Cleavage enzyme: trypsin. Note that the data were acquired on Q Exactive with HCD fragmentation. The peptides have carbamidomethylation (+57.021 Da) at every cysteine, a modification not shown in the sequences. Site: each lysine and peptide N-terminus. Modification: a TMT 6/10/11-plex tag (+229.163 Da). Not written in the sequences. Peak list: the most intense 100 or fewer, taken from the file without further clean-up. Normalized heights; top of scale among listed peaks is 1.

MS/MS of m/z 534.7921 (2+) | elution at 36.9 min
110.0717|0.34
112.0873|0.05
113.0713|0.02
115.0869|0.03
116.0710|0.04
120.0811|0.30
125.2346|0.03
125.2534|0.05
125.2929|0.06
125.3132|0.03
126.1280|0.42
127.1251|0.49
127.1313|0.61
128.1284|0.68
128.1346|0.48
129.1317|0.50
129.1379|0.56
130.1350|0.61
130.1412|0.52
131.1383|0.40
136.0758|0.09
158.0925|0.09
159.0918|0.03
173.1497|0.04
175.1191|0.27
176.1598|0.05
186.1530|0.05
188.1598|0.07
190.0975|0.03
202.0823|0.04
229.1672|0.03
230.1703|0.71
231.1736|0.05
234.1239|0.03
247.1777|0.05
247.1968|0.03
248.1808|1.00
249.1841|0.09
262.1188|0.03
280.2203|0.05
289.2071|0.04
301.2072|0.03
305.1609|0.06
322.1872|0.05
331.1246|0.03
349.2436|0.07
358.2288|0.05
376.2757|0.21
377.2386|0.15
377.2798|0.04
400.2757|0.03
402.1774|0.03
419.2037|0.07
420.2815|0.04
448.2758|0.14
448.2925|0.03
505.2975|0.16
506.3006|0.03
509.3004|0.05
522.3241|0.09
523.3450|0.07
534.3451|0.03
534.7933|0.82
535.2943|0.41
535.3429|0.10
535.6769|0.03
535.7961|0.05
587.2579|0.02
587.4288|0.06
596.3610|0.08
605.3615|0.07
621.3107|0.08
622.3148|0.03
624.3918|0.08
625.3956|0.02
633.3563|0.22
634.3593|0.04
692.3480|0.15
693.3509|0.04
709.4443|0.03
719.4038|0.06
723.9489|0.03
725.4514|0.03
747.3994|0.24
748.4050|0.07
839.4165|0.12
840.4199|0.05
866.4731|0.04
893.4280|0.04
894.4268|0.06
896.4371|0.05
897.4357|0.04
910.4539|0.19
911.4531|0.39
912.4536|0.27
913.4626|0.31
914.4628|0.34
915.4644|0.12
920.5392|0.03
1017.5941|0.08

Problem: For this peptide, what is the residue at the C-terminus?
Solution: Arginine (R)

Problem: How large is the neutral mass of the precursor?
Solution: 1067.570 Da, the result of (m/z minus 1.00728) times 2.

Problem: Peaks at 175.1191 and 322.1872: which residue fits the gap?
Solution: Subtraction gives 147.0681, which matches the residue mass of phenylalanine (F) (147.0684).

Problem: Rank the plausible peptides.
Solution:
* FAGQNFR | 0.99

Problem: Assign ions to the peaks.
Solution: 112.0873 is R-17 immonium | 120.0811 is F immonium | 126.1280 is reporter | 127.1251 is reporter | 127.1313 is reporter | 128.1284 is reporter | 128.1346 is reporter | 129.1317 is reporter | 129.1379 is reporter | 130.1350 is reporter | 130.1412 is reporter | 131.1383 is reporter | 158.0925 is y1-17 | 175.1191 is y1 | 230.1703 is intact tag | 231.1736 is intact tag+i | 305.1609 is y2-17 | 322.1872 is y2 | 349.2436 is a1 | 377.2386 is b1 | 419.2037 is y3-17 | 420.2815 is a2 | 448.2758 is b2 | 505.2975 is b3 | 506.3006 is b3+i | 534.7933 is p^2 | 535.2943 is p^2+i | 535.7961 is p^2+2i | 605.3615 is a4 | 621.3107 is y5 | 622.3148 is y5+i | 633.3563 is b4 | 634.3593 is b4+i | 692.3480 is y6 | 693.3509 is y6+i | 719.4038 is a5 | 747.3994 is b5 | 748.4050 is b5+i

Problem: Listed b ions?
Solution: b1, b2, b3, b4 and b5.

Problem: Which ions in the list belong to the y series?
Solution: y1, y2, y5 and y6.

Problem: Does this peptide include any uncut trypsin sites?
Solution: The peptide contains none.